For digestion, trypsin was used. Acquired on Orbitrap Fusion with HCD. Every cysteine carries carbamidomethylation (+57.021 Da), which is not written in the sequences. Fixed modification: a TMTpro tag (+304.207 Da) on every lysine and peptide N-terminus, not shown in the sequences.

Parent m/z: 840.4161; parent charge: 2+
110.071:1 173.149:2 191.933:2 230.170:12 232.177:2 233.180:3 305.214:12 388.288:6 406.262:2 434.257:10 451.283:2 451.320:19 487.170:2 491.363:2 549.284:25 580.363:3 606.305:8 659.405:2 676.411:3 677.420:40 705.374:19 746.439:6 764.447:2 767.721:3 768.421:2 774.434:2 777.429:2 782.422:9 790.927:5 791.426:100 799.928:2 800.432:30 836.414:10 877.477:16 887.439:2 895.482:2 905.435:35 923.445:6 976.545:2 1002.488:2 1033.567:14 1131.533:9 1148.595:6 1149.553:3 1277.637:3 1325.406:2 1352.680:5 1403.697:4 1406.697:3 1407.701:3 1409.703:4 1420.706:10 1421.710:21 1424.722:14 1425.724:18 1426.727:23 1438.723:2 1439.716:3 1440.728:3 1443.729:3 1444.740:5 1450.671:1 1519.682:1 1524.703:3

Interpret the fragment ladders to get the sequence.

A neutral mass of 1678.818 Da follows from the precursor at m/z 840.4161 with charge 2+.

y series read C-terminus first; origin at water plus a proton (19.018):
y1 451.320: +432.302 = K(+304.21)
y2 580.363: +129.043 = E
y3 677.420: +97.057 = P
The gap from the last y ion to the whole peptide (MH+) is 1002.40, which corresponds to unidentified residues

b series from the N-terminal end, starting value H+ (1.007):
b1 434.257: +433.250 = E with the terminal +304.21
b2 549.284: +115.027 = D
b3 606.305: +57.021 = G
b4 705.374: +99.069 = V
b5 836.414: +131.040 = M

b 836.414 plus y 677.420 differs from the neutral mass plus two protons by 167.00 = S(+79.97)

The matched sequence, EDGVMS(ph)PEK, has a theoretical mass of 1678.813 Da.

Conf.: secure, 99%
Assigned peaks:
451.320,y(1)
580.363,y(2)
677.420,y(3)
434.257,b(1)
549.284,b(2)
606.305,b(3)
705.374,b(4)
836.414,b(5)
659.405,y(3)-18
746.439,y(4)-98
877.477,y(5)-98
976.545,y(6)-98
1033.567,y(7)-98
1148.595,y(8)-98
905.435,b(6)-98
1002.488,b(7)-98
406.262,a(1)
791.426,prec-98^2
305.214,intact tag